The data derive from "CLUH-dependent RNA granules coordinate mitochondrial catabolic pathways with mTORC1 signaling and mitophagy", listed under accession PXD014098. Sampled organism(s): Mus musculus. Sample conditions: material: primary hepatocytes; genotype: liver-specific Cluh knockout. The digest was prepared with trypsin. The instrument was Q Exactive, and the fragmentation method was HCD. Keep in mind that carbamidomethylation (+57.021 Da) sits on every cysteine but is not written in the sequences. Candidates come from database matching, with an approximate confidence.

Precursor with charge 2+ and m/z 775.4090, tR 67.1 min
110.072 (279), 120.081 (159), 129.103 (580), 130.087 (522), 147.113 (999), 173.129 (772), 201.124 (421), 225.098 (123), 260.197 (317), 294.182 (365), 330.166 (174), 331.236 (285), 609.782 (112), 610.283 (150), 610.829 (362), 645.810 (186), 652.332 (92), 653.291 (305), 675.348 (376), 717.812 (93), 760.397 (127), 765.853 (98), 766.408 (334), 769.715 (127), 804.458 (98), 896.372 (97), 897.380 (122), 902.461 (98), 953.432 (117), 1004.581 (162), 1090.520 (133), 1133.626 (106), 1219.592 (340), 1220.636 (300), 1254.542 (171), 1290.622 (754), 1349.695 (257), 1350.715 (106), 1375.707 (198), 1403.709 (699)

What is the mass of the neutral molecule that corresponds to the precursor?
Using (m/z − 1.00728) × 2, the mass is 1548.803 Da.

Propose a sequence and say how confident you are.
1) SIESETVRTSEAIK: 0.99

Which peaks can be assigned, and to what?
y1 (147.113), a2 (173.129), b12 (1290.622), b13 (1403.709), y1-H2O (129.103), y1-NH3 (130.087), b2 (201.124), y12²⁺ (675.348), y11²⁺ (610.829), b11 (1219.592), p-H2O²⁺ (766.408), y2 (260.197), y11 (1220.636), y3 (331.236), y12 (1349.695), a13 (1375.707), b12²⁺ (645.810), b3 (330.166), y9 (1004.581), y10 (1133.626), b8 (902.461), y7 (804.458)

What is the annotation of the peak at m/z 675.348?
What appears at m/z 675.348 is y12²⁺, namely the last 12 residues (ESETVRTSEAIK), charge 2+.

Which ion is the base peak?
The ion y1 accounts for m/z 147.113: the last residue (K), charge 1+.